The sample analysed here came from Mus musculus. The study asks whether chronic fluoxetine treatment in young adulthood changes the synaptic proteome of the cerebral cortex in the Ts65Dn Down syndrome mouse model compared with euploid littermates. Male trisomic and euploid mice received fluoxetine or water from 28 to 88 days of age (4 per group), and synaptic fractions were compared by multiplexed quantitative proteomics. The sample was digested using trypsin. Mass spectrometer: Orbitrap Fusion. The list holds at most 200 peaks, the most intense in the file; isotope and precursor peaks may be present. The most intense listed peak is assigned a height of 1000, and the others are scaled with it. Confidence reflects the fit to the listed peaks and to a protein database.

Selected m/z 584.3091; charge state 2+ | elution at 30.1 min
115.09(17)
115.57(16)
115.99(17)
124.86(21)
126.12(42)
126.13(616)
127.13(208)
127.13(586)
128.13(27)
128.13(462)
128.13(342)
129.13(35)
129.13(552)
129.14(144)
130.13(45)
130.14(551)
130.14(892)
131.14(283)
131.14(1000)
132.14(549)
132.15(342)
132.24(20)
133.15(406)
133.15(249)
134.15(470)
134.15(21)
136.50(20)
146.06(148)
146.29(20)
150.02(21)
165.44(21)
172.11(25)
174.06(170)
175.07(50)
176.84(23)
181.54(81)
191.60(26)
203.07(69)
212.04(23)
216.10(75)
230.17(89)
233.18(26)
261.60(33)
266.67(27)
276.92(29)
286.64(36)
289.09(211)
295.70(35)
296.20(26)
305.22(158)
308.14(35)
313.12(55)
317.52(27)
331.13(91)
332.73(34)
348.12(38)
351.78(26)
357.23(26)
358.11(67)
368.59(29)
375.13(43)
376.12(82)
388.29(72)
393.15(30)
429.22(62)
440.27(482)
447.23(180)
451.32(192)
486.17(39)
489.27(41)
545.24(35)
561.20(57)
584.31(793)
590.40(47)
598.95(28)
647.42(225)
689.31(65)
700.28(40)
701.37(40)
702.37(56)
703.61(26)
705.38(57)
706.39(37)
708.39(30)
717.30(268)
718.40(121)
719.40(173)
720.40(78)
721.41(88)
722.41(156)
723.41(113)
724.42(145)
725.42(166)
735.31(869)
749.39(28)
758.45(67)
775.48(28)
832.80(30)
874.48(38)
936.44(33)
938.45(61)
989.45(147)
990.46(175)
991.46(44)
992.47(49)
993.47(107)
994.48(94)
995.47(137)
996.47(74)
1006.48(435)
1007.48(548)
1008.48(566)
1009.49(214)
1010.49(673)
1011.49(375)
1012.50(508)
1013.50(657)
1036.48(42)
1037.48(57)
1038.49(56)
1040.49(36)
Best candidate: [+42.0106]-MDSQGRK[+304.2071]
Estimated confidence: 0.90
Mods: acetylation on the N-terminus and a TMTpro tag on K7; Chemical formula: C41[13C]7H83N13[15N]2O16S; Bonds covered: 5 of 6; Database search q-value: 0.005
Annotated peaks: {"126.12": "reporter ion", "126.13": "reporter ion", "127.13": "reporter ion", "127.13": "reporter ion", "128.13": "reporter ion", "128.13": "reporter ion", "128.13": "reporter ion", "129.13": "reporter ion", "129.13": "reporter ion", "129.14": "reporter ion", "130.13": "reporter ion", "130.14": "reporter ion", "130.14": "reporter ion", "131.14": "reporter ion", "131.14": "reporter ion", "132.14": "reporter ion", "132.15": "reporter ion", "133.15": "reporter ion", "133.15": "reporter ion", "134.15": "reporter ion", "134.15": "reporter ion", "146.06": "a1", "174.06": "b1", "289.09": "b2", "305.22": "whole tag", "313.12": "int DSQ-H2O", "331.13": "int DSQ", "348.12": "a3", "358.11": "b3-H2O", "376.12": "b3", "429.22": "int SQGR", "440.27": "y5 2+", "451.32": "y1", "486.17": "b4-H2O", "489.27": "y6-NH3 2+", "561.20": "b5", "584.31": "prec 2+", "590.40": "y2-NH3", "647.42": "y3-NH3", "689.31": "a6", "700.28": "b6-NH3", "717.30": "b6", "775.48": "y4-NH3"}